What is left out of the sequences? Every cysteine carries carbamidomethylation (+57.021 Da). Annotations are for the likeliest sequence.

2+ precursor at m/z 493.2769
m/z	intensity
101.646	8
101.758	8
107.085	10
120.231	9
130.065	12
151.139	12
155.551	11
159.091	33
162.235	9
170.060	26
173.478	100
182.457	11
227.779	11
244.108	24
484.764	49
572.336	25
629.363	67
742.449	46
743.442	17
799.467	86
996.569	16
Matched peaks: 799.47 y8, 629.36 y6, 484.76 parent-NH3²⁺, 742.45 y7, 159.09 imm(W), 572.34 y5, 244.11 b2
Likeliest peptide: WGLGPQSLK
How sure: 99%
Mods: none | Elemental formula: C46H72N12O12 | Calculated monoisotopic mass: 984.5393 Da | Precursor error: -0.0 ppm | Explained intensity: 56% | Backbone bonds with an ion: 4 of 8 | Source protein: H/ACA ribonucleoprotein complex subunit CBF5 (cbf5, B6K7N7) | Order not shown by the fragments: P5-K9

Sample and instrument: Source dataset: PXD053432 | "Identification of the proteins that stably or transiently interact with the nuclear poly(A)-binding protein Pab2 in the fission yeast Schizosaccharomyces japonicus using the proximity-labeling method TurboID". The sample was taken from Schizosaccharomyces japonicus. Conditions of this sample: material: vegetative cells; genotype: parental strain (untagged); treatment: no bait (parental control); extract: streptavidin enrichment of biotinylated proteins. Enzyme used for proteolysis: trypsin. Note that the data were acquired on Orbitrap Fusion with HCD fragmentation.